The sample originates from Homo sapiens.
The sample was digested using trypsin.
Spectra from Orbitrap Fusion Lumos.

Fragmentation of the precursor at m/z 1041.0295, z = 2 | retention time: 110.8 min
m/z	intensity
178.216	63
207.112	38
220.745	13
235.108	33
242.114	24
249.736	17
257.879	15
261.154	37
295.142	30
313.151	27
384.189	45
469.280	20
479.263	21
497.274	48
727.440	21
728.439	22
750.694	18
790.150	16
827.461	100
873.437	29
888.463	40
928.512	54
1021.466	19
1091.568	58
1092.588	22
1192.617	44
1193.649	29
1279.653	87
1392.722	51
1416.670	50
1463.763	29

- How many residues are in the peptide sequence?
  20 residues in total.

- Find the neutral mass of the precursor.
  2080.044 Da; that is (m/z − 1.00728) times 2.

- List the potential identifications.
  SFAPGSAALSTYTPENLLNK [confident]

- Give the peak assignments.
  261.154,y2
827.461,y7
928.512,y8
1091.568,y9
1192.617,y10
1279.653,y11
1392.722,y12
1463.763,y13
888.463,y17 2+
235.108,b2
207.112,a2
242.114,internal-PGS
313.151,internal-APGS
384.189,internal-PGSAA
497.274,internal-PGSAAL